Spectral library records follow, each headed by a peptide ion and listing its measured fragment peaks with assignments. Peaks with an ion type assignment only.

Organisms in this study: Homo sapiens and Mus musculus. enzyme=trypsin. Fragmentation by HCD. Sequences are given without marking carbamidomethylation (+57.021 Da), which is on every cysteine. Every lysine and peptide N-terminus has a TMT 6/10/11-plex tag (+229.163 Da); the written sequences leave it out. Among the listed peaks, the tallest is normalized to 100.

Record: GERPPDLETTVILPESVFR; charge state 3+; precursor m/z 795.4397
120.081 6 F immonium
175.119 37 y1
199.108 6 int PE-28
227.103 14 int PE
230.170 9 intact tag
286.672 6 b3^2
296.124 12 int PES-18
305.161 14 y2-17
310.140 11 int PPD
314.135 16 int PES
326.685 9 b4-17^2
367.695 12 y6^2
413.203 7 int PESV
441.238 100 b6^2
508.287 40 y4
530.313 11 y9^2
555.308 25 b3-17
562.301 21 b8^2
572.336 9 b3
612.824 12 b9^2
637.328 12 y5
654.343 26 b10-18^2
663.348 51 b10^2
703.877 18 b11-18^2
704.377 20 b11-18^2 iso1
712.882 67 b11^2
713.384 77 b11^2 iso1
717.357 12 y6-17
734.382 83 y6
769.424 56 b12^2
769.926 70 b12^2 iso1
789.768 25 precursor-17^3
825.966 24 b13^2
826.467 41 b13^2 iso1
847.465 37 y7
864.439 18 b6-17
881.465 8 b6
960.549 38 y8
1059.618 15 y9
1160.663 11 y10
1261.712 12 y11
1424.752 6 b11
1503.836 16 y13
1504.837 22 y13 iso1
Confidence in the match: high

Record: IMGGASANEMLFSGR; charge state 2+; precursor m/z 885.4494
120.080 5 F immonium
175.118 16 y1
215.113 6 y2-17
230.169 100 intact tag
232.139 7 y2
302.146 5 y3-17
315.258 23 a1
343.253 26 b1
466.234 5 y4
474.293 6 b2
659.376 7 b5
710.369 5 y6
746.405 4 b6
931.489 7 b8
1060.515 7 b9
1296.601 5 y13
1427.653 8 y14
Confidence in the match: high

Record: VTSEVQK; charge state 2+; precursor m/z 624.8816
230.170 100 intact tag
301.243 16 a1
329.239 20 b1
376.276 27 y1
430.288 7 b2
504.335 15 y2
517.316 6 b3
615.874 5 precursor-18^2
616.373 6 precursor-17^2
646.362 21 b4
745.428 11 b5
819.475 8 y5
873.488 7 b6
920.518 21 y6
Confidence in the match: high